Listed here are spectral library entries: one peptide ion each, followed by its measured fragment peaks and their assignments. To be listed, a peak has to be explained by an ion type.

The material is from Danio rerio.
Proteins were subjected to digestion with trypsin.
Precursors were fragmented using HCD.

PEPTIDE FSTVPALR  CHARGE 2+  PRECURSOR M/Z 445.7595
456.2940 100 (y4)
120.0811 88 (immonium F)
656.4106 48 (y6)
743.4429 36 (y7)
207.1134 23 (a2)
318.1456 23 (b3-H2O)
228.6507 17 (y4(2+))
555.3627 16 (y5)
439.2672 14 (y4-NH3)
175.1195 13 (y1)
217.0978 10 (b2-H2O)
235.1083 9 (b2)
173.1290 9 (int. TV-CO)
169.0977 5 (int. PA)
183.1134 5 (int. TV-H2O)
282.1818 4 (int. PAL)
271.1771 3 (y2-NH3)
359.2410 3 (y3)
725.4327 3 (y7-H2O)
336.1559 2 (b3)
201.1241 2 (int. TV)
288.2036 2 (y2)
438.2831 2 (y4-H2O)
158.0926 1 (y1-NH3)
Confidence: 0.99

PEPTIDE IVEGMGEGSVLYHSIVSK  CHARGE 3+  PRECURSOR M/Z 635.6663
185.1654 100 (a2)
213.1604 34 (b2)
234.1455 27 (y2)
187.0719 23 (int. EG)
833.4536 23 (y7)
670.3911 21 (y6)
946.5381 20 (y8)
1189.6602 19 (y11)
533.3307 15 (y5)
688.3678 12 (y13(2+))
300.1019 11 (int. EGM-H2O)
333.2141 10 (y3)
1375.7261 9 (y13)
1045.6115 8 (y9)
286.1402 8 (int. VEG)
201.1239 8 (int. SI)
782.8986 8 (y15(2+) 13C)
244.0936 7 (int. GEG)
229.1190 7 (int. VE)
782.3989 7 (y15(2+))
595.3342 6 (y11(2+))
318.1129 6 (int. EGM)
216.1346 6 (y2-H2O)
1132.6445 6 (y10)
837.9136 6 (y16-H2O(2+))
189.0697 5 (int. GM)
159.0769 5 (int. EG-CO)
375.1341 5 (int. EGMG)
Confidence: 0.99

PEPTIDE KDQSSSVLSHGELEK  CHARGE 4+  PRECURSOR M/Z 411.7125
575.3044 100 (y5)
159.1133 92 (int. SV-CO)
400.2025 88 (y7(2+))
799.3965 87 (y7)
356.6860 85 (y6(2+))
456.7441 85 (y8(2+))
441.2105 51 (b4-H2O)
712.3640 51 (y6)
912.4811 41 (y8)
225.0990 34 (int. SH)
372.1888 29 (b3)
244.1296 29 (b2)
187.1084 28 (int. SV)
258.1457 25 (y2-H2O)
355.1614 24 (b3-NH3)
354.1785 19 (b3-H2O)
459.2206 19 (b4)
244.0938 17 (int. DQ)
615.2746 17 (b6-H2O)
633.2864 17 (b6)
226.1195 17 (b2-H2O)
276.1558 16 (y2)
549.7946 16 (y10(2+))
447.7390 15 (y8-H2O(2+))
528.2433 15 (b5-H2O)
389.2404 15 (y3)
506.2789 14 (y9(2+))
Confidence: 0.99

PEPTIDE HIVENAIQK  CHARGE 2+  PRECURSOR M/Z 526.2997
110.0716 100 (immonium H)
223.1561 99 (a2)
664.3431 68 (b6)
801.4487 57 (y7)
251.1510 54 (b2)
258.1456 35 (y2-NH3)
257.1616 25 (y2-H2O)
275.1722 23 (y2)
414.1994 23 (int. VENA)
593.3057 23 (b5)
914.5327 21 (y8)
129.1026 20 (y1-H2O)
777.4279 19 (b7)
147.1132 17 (y1)
130.0866 14 (y1-NH3)
332.2089 13 (b3-H2O)
240.1349 11 (b4(2+))
702.3802 10 (y6)
636.3482 10 (a6)
388.2565 9 (y3)
350.2194 9 (b3)
479.2625 8 (b4)
573.3370 8 (y5)
749.4346 7 (a7)
784.4205 6 (y7-NH3)
343.1619 6 (int. VEN)
459.2932 5 (y4)
647.3172 5 (b6-NH3)
428.2159 5 (int. ENAI)
315.1308 4 (int. ENA)
242.1508 4 (int. IQ)
299.1724 4 (int. NAI)
897.5095 3 (y8-NH3)
Confidence: 0.99

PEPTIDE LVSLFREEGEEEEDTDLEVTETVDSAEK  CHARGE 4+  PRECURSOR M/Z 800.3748
979.4599 100 (y9)
749.3698 74 (y7)
878.4124 55 (y8)
1078.5270 42 (y10)
549.2529 39 (y5)
648.3217 32 (y6)
434.2253 31 (y4)
1207.5649 25 (y11)
1160.5988 23 (b10)
1289.6418 18 (b11)
1418.6832 18 (b12)
974.5355 17 (b8)
243.1348 16 (int. LE)
231.0981 16 (int. TE)
860.4041 12 (y8-H2O)
961.4539 11 (y9-H2O)
939.9164 11 (b16(2+))
229.1189 10 (int. DL)
930.9123 10 (b16-H2O(2+))
259.0929 10 (int. EE)
1547.7285 10 (b13)
276.1558 10 (y2)
300.1927 10 (b3)
332.1092 9 (int. DTD)
1060.5177 8 (y10-H2O)
282.1819 8 (b3-H2O)
1189.5549 8 (y11-H2O)
258.1448 8 (y2-H2O)
1031.5571 8 (b9)
Confidence: 0.99